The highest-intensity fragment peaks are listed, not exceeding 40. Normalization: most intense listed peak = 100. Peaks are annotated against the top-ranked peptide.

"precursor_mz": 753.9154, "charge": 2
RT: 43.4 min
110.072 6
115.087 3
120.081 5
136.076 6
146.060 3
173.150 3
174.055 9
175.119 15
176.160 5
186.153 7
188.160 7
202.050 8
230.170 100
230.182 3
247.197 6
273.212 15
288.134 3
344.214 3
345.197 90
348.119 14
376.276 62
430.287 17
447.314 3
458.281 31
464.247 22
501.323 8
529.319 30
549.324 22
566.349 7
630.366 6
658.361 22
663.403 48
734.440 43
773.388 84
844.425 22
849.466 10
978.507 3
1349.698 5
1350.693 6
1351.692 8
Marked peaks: 230.170 [intact tag], 288.134 [internal PW(+3.99)], 345.197 [b(1)+], 376.276 [y(1)+], 430.287 [a(2)+], 458.281 [b(2)+], 501.323 [a(3)+], 529.319 [b(3)+], 549.324 [y(2)-NH3+], 566.349 [y(2)+], 630.366 [a(4)+], 658.361 [b(4)+], 663.403 [y(3)+], 734.440 [y(4)+], 773.388 [b(5)+], 844.425 [b(6)+], 849.466 [y(5)+], 978.507 [y(6)+]
Call: (+229.16)-DLAEDAPW(+3.99)K(+229.16)
Confidence in the match: good, 90%
Lower-ranked matches: none close
Chemical formula: C62[13C]8H109N13[15N]2O21
Theoretical neutral mass: 1505.8132 Da
Error: +2.1 ppm
Backbone bonds with an ion: 8 of 8
Residues the ladder does not order: none

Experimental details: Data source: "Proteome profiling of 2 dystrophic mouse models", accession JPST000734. Species: Mus musculus. Muscle cryosections lysed in SDS, filter-aided digestion with trypsin, TMT10plex labelling, IPG-IEF pH 3.7-4.9 peptide fractionation; nanoLC C18 with DMSO/formic acid gradient, Q Exactive data-dependent top-5 HCD. The digestion used trypsin. The instrument was Q Exactive, and the fragmentation method was HCD.